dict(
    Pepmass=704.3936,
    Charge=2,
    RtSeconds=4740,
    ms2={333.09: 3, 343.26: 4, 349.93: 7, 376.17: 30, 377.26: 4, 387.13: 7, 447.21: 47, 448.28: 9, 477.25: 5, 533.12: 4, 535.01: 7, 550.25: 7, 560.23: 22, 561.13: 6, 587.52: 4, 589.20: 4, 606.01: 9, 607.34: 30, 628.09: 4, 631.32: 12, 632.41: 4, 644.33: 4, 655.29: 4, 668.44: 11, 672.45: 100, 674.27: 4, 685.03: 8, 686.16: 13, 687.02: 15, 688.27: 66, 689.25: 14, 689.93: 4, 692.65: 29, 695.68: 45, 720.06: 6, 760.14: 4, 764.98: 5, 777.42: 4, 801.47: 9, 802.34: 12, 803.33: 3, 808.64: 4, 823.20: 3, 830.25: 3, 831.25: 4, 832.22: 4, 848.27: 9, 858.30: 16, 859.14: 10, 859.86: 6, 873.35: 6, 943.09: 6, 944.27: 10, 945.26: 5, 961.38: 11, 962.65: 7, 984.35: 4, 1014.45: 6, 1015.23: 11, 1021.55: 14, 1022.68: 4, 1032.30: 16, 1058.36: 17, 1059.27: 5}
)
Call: NSNAYGIGALAK(tmt)
Confidence: confident, 99%
Share of listed intensity explained: 49%
Cleavages seen: 8 of 11
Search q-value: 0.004
Precursor neutral mass: 1406.773 Da
Order not shown by the fragments: N1-A4
Fragment annotation: y5 at 688.27; y2 at 447.21; precursor-H2O++ at 695.68; y1 at 376.17; y3 at 560.23; b11 at 1032.30; y8 at 1021.55; y5 M+1 at 689.25; y4 at 631.32; b10 at 961.38; b10-NH3 at 944.27; y6 at 801.47; b9 at 848.27; y2 M+1 at 448.28; b5 at 550.25; b4 at 387.13; y3 M+1 at 561.13; b11-H2O at 1014.45; b10-NH3 M+1 at 945.26; b6-H2O at 589.20; y8 M+1 at 1022.68; y4 M+1 at 632.41; b8-NH3 at 760.14; y1 M+1 at 377.26; b5-NH3 at 533.12; b9-NH3 at 831.25; b9-H2O at 830.25

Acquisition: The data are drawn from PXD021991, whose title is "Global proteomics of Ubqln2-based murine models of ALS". Organisms in this study: Homo sapiens and Mus musculus. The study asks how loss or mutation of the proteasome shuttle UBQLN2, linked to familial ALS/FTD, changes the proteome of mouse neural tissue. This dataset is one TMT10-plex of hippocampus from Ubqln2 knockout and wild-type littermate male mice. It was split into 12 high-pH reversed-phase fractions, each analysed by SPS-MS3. The proteins had been digested by trypsin. Fragmentation type: CID. Fragment tolerance: 0.5 m/z.